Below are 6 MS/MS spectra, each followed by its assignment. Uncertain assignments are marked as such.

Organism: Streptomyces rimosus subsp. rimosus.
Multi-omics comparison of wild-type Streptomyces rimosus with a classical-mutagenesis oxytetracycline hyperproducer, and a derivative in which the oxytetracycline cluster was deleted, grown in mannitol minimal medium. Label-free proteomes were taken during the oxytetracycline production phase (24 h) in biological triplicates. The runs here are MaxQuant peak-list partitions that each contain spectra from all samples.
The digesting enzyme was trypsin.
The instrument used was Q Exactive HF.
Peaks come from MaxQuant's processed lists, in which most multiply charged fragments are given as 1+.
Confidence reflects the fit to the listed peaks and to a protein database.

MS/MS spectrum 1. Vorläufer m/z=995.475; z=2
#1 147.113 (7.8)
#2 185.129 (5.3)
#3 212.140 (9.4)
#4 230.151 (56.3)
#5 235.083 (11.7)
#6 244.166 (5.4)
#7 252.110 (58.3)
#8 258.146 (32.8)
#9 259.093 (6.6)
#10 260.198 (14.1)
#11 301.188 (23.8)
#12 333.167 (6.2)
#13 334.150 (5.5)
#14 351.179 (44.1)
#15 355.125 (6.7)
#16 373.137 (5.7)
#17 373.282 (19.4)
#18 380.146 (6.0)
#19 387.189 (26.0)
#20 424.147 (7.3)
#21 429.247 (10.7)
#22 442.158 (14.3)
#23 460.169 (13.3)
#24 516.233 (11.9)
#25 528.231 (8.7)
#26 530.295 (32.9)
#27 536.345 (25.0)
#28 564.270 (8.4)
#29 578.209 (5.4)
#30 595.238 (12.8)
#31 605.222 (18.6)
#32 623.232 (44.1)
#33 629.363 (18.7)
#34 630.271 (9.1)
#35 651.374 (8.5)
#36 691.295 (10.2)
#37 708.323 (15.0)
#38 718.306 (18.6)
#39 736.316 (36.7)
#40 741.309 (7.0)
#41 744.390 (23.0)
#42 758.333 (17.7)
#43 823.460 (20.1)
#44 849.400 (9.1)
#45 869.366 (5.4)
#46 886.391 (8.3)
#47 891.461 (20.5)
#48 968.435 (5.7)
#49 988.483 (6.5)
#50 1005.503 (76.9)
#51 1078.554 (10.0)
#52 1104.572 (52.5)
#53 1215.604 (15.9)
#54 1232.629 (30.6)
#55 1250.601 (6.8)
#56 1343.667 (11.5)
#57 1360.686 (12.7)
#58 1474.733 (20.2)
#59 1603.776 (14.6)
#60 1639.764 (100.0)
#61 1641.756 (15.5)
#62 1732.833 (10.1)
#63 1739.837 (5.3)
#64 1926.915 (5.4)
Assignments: 147.11 = y1, 244.17 = y2, 301.19 = y3, 429.25 = y4, 530.30 = y5, 629.36 = y6, 744.39 = y7, 891.46 = y8, 1005.50 = y9, 1104.57 = y10, 1232.63 = y11, 1360.69 = y12, 1474.73 = y13, 1603.78 = y14, 1732.83 = y15, 258.15 = b2, 387.19 = b3, 516.23 = b4, 630.27 = b5, 758.33 = b6, 886.39 = b7, 988.48 = y9-NH3, 1215.60 = y11-NH3, 1343.67 = y12-NH3, 741.31 = b6-NH3, 869.37 = b7-NH3, 968.44 = b8-NH3, 230.15 = a2, 259.09 = int. EE, 355.13 = int. EEN-H2O, 373.14 = int. EEN
Ranked matches:
#1 (+57.02)-SLEENQQVNFDVTQGPK 0.45
Measured neutral mass: 1988.935 Da

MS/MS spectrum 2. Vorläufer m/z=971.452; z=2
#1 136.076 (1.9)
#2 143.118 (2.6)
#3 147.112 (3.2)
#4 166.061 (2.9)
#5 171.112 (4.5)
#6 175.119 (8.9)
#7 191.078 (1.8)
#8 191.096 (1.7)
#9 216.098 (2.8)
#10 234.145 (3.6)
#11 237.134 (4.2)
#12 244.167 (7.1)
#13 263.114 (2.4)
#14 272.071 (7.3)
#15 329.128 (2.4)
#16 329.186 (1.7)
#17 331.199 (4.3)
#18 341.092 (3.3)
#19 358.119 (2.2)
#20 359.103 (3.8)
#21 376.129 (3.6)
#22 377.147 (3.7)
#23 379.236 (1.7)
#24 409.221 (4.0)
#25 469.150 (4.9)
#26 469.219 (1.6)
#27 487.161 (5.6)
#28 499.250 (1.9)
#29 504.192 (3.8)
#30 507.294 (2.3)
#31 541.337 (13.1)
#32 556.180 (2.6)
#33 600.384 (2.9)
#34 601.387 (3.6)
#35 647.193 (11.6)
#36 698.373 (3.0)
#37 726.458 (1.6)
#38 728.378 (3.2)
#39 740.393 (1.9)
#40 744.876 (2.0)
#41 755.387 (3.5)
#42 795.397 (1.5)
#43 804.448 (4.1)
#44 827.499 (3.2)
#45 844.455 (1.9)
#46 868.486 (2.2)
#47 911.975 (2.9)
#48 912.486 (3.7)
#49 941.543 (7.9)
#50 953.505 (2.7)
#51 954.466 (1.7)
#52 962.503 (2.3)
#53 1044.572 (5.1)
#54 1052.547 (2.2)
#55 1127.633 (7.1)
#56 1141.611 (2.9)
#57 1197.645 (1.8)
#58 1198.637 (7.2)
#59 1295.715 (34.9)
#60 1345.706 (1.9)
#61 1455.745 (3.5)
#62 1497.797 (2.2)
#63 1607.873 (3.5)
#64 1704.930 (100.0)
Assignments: 147.11 = y1, 244.17 = y2, 331.20 = y3, 541.34 = y5, 726.46 = y7, 827.50 = y8, 941.54 = y9, 1127.63 = y10, 1295.72 = y12, 1455.75 = y13, 728.38 = y13²⁺, 376.13 = b3, 487.16 = b4, 647.19 = b5, 272.07 = b2-NH3, 358.12 = b3-H2O, 359.10 = b3-NH3, 469.15 = b4-H2O, 329.13 = int. C(+57.02)PA, 469.22 = int. PAWN
Ranked matches:
#1 C(+57.02)QSQ(-17.03)C(+57.02)PAWNTGKPLSPK 0.40
#2 C(+57.02)Q(-17.03)SQC(+57.02)PAWNTGKPLSPK 0.35
Too few site-determining ions to place the modification firmly.
Measured neutral mass: 1940.889 Da

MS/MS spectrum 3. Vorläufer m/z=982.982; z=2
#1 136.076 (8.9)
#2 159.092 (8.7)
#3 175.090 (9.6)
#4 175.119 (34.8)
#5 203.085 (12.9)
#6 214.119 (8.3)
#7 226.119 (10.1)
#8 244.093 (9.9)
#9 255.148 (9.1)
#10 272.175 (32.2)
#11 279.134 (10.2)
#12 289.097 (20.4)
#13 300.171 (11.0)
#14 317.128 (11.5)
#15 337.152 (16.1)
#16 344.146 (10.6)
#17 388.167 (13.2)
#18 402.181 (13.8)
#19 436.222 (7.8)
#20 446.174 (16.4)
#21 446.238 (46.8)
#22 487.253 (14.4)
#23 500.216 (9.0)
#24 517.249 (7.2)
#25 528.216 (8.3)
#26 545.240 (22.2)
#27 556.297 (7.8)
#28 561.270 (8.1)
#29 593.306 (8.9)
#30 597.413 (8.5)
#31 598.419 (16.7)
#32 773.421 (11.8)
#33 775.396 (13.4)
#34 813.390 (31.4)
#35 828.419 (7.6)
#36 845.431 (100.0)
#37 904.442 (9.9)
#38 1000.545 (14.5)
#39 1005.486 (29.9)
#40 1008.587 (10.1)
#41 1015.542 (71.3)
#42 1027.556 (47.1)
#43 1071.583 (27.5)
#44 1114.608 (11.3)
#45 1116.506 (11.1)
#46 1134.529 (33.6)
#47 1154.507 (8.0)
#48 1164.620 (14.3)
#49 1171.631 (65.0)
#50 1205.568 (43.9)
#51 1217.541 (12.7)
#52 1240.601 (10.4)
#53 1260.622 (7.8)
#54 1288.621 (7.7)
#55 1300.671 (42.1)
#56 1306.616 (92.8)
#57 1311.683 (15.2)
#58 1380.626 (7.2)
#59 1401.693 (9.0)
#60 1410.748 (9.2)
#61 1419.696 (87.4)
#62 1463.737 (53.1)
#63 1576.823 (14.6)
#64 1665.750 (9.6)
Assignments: 175.12 = y1, 845.43 = y8, 1015.54 = y10, 1114.61 = y11, 1171.63 = y12, 1300.67 = y13, 1463.74 = y14, 1576.82 = y15, 317.13 = b3, 388.17 = b4, 214.12 = int. GVG, 289.10 = int. C(+57.02)GA, 402.18 = int. C(+57.02)GAL, 136.08 = imm. Y
Ranked matches:
#1 VC(+57.02)GALYEGVGIPAC(+57.02)IASAR selected as M+1 0.90
Elemental formula: C84H138N24O26S2 | Matched intensity: 34% | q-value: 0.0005 | Measured neutral mass: 1963.949 Da (M+1 peak) | Stretches of unproven order: V1-G3, G10-I11, P12-A18

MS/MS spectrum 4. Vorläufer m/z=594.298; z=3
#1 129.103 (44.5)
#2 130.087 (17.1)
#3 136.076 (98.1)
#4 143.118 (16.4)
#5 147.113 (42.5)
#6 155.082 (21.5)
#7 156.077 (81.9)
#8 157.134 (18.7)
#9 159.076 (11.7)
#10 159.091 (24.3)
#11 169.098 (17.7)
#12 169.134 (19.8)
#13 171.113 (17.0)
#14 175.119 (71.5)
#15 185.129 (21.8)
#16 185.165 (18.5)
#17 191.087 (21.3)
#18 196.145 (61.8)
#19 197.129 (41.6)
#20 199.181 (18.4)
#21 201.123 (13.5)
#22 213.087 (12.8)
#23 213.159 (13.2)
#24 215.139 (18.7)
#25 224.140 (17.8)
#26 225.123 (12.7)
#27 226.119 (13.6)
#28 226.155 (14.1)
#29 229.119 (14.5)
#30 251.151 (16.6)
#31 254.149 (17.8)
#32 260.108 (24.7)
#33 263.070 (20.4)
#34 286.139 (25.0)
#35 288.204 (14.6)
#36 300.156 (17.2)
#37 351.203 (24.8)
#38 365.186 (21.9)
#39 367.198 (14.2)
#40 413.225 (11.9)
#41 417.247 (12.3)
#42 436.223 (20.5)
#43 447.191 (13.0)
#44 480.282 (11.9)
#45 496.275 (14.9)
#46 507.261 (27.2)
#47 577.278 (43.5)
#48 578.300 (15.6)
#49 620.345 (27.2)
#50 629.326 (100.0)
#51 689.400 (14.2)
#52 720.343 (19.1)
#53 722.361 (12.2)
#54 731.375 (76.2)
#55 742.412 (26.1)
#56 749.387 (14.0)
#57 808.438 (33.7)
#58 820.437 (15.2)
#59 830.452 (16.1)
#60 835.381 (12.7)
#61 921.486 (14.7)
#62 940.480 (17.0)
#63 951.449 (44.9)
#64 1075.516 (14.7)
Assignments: 147.11 = y1, 365.19 = y3, 436.22 = y4, 507.26 = y5, 620.35 = y6, 749.39 = y7, 951.45 = y9, 731.38 = b7, 129.10 = y1-H2O, 130.09 = y1-NH3, 226.12 = b2-H2O, 254.15 = int. PGV, 286.14 = int. N(+0.98)GL, 136.08 = imm. Y
Ranked matches:
#1 KN(+0.98)GLYPGVSDELAASMK 0.80
Measured neutral mass: 1779.872 Da

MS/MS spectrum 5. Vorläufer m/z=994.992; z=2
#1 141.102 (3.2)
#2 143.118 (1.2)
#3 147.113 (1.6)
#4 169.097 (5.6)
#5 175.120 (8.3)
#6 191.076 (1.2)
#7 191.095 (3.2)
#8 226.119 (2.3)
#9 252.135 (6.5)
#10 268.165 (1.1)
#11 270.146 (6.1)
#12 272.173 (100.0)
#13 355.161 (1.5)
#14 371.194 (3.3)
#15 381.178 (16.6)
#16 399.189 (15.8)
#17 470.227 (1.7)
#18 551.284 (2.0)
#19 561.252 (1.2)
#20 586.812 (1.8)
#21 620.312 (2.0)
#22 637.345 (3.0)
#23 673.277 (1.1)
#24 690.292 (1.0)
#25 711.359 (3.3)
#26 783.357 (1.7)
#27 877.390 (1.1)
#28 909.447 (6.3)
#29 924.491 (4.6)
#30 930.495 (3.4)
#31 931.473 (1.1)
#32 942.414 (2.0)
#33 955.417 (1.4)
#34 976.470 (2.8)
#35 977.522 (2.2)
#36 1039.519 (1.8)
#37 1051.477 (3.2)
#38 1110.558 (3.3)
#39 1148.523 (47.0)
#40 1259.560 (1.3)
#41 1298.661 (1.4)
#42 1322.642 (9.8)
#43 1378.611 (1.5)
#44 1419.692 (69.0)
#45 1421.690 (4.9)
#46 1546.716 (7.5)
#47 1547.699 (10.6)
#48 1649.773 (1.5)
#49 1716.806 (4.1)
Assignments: 175.12 = y1, 272.17 = y2, 637.35 = y5, 924.49 = y8, 1039.52 = y9, 1110.56 = y10, 1322.64 = y12, 1419.69 = y13, 1649.77 = y15, 909.45 = y17²⁺, 268.17 = b3, 1716.81 = b17, 620.31 = y5-NH3, 551.28 = b6-H2O, 143.12 = a2, 141.10 = int. PA-CO, 169.10 = int. PA, 252.14 = int. PAT-H2O, 270.15 = int. PAT, 381.18 = int. PPDA, 399.19 = int. PATE
Ranked matches:
#1 AVPATEPPDADSTVHLDPR selected as M+1 0.99
Elemental formula: C85H134N24O31 | Matched intensity: 70% | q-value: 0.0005 | Measured neutral mass: 1987.969 Da (M+1 peak) | Stretches of unproven order: A1-V2, T5-E6, P8-D9, S12-V14, H15-D17

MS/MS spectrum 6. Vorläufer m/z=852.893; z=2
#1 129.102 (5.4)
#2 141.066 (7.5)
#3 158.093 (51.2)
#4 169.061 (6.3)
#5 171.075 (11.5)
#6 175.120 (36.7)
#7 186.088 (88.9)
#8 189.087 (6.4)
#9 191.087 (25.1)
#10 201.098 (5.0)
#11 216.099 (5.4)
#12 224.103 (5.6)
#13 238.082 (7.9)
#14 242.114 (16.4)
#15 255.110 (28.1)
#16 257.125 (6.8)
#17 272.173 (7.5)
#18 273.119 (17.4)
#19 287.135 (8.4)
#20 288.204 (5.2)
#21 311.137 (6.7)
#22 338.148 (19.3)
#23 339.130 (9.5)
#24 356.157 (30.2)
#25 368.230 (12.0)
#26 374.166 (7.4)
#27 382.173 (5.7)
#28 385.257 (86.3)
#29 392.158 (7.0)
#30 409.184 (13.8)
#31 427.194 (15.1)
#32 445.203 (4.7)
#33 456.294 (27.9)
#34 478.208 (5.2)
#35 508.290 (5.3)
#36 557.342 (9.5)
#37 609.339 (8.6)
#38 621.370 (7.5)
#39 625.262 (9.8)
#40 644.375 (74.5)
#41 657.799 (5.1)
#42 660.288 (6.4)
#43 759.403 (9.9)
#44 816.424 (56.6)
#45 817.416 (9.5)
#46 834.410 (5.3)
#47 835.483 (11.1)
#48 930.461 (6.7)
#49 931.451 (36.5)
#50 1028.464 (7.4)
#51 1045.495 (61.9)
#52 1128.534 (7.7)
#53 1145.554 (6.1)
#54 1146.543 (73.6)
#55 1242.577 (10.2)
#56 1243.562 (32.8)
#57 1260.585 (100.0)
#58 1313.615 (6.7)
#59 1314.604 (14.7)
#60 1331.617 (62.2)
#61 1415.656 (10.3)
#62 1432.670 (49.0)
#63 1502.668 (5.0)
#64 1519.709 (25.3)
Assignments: 175.12 = y1, 288.20 = y2, 385.26 = y3, 456.29 = y4, 557.34 = y5, 644.38 = y6, 759.40 = y7, 816.42 = y8, 931.45 = y9, 1045.50 = y10, 1146.54 = y11, 1260.59 = y12, 1331.62 = y13, 1432.67 = y14, 1519.71 = y15, 186.09 = b2, 273.12 = b3, 374.17 = b4, 445.20 = b5, 368.23 = y3-NH3, 1028.46 = y10-NH3, 1128.53 = y11-H2O, 1242.58 = y12-H2O, 1243.56 = y12-NH3, 1313.62 = y13-H2O, 1314.60 = y13-NH3, 657.80 = y13-NH3²⁺, 1415.66 = y14-NH3, 1502.67 = y15-NH3, 169.06 = b2-NH3, 255.11 = b3-H2O, 356.16 = b4-H2O, 427.19 = b5-H2O, 158.09 = a2, 171.08 = int. ST-H2O, 189.09 = int. ST, 216.10 = int. NT, 287.14 = int. TAN
Ranked matches:
#1 NASTANTNN(+0.98)GDSTAPLR 0.98
Elemental formula: C66H109N23O30 | Matched intensity: 83% | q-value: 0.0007 | Measured neutral mass: 1703.771 Da | Stretches of unproven order: N1-A2